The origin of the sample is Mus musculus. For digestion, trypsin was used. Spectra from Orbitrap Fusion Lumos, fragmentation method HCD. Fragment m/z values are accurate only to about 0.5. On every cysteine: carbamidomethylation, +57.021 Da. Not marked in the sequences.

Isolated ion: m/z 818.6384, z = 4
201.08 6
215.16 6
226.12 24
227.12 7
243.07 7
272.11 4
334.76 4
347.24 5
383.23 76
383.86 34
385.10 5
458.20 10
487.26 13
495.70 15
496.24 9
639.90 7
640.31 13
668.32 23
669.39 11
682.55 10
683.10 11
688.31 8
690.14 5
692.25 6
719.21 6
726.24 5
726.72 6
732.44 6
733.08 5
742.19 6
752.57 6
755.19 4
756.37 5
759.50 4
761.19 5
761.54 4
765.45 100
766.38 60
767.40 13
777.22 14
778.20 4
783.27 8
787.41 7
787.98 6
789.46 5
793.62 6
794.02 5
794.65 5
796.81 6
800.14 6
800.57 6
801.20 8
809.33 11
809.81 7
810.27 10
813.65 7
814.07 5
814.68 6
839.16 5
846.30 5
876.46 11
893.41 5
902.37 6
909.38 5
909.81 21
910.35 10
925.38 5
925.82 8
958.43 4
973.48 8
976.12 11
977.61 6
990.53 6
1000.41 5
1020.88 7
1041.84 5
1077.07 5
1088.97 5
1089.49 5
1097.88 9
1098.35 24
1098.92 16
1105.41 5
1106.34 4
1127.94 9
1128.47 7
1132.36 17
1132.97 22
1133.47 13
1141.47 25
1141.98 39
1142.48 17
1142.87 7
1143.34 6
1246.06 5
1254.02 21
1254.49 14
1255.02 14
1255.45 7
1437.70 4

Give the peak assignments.
y4 458.20 | y6 668.32 | y7 765.45 | y7^2 383.23 | y8 893.41 | y9 990.53 | y9^2 495.70 | y15^2 796.81 | b2 243.07 | b6 690.14 | b7 777.22 | b10 1105.41 | b17^2 925.82 | b18^2 976.12 | b20^2 1098.35 | b21^2 1141.98 | b23^2 1254.02 | b9-H2O 958.43 | b21-H2O^2 1132.36 | a2 215.16 | y6+i 669.39 | y7+i 766.38 | b7+i 778.20

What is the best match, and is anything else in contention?
IECDGDSKAETTEKDAVTEDSPQPPLPSVR 99%